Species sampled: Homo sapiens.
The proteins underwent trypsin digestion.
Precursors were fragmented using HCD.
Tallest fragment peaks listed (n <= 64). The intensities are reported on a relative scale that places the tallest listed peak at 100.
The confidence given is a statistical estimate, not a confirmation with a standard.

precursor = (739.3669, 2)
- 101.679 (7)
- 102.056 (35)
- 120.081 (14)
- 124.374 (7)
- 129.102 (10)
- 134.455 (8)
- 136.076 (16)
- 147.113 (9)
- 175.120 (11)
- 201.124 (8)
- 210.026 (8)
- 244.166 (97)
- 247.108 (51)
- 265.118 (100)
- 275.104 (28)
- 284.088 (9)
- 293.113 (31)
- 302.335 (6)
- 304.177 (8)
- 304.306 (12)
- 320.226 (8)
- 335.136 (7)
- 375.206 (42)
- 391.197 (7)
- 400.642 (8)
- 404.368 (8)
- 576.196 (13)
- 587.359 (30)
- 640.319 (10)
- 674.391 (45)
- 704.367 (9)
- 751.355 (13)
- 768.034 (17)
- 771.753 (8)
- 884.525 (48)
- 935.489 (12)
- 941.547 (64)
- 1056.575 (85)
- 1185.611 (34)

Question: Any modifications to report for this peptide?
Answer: No.

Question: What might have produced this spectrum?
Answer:
- EYEDGPLSLVMPK (99%)

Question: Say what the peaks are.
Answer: 265.118 (a2), 244.166 (y2), 1056.575 (y10), 941.547 (y9), 884.525 (y8), 674.391 (y6), 375.206 (y3), 102.056 (a1), 1185.611 (y11), 293.113 (b2), 587.359 (y5), 275.104 (b2-H2O), 136.076 (Y immonium), 576.196 (b5-H2O), 129.102 (y1-H2O), 147.113 (y1), 201.124 (internal-LS)

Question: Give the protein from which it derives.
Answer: Transcription factor E2F7 (E2F7, Q96AV8), residues 616 to 628.